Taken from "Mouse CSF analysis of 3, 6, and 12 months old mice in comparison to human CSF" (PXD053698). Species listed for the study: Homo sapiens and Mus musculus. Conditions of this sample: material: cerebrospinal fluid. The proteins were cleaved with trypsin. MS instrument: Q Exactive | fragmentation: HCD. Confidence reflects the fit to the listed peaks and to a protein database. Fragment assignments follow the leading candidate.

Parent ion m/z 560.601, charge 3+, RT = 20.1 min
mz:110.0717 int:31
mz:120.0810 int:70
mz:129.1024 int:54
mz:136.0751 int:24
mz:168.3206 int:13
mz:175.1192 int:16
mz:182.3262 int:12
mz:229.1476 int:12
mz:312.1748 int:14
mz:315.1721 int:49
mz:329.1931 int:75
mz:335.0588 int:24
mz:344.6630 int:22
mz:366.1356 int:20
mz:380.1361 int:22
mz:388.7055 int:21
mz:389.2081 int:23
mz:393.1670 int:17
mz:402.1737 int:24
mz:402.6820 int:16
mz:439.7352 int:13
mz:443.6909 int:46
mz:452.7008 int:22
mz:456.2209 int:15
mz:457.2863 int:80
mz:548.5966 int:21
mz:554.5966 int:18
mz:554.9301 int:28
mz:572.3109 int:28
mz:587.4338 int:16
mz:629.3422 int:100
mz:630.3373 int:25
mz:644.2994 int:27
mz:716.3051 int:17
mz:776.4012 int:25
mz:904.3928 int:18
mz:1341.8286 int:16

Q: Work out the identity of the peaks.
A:
175.1192 y1
329.1931 y3
457.2863 y4
229.1476 y4++
572.3109 y5
629.3422 y6
315.1721 y6++
776.4012 y7
388.7055 y7++
716.3051 b6
402.1737 b7++
904.3928 b8
452.7008 b8++
393.1670 b7-H2O++
443.6909 b8-H2O++
554.5966 precursor-H2O+++
554.9301 precursor-NH3+++
110.0717 immonium H
120.0810 immonium F
136.0751 immonium Y

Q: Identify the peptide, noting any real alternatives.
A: HRDGSYSTFGDKPGR (99%)

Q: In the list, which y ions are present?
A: y1, y3, y4, y5, y6 and y7.

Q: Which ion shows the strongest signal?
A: At m/z 629.3422 the ion is y6, which denotes the last 6 residues (GDKPGR), charge 1+.

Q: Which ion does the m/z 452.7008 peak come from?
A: Assignment for m/z 452.7008: b8++, i.e. the first 8 residues (HRDGSYST), charge 2+.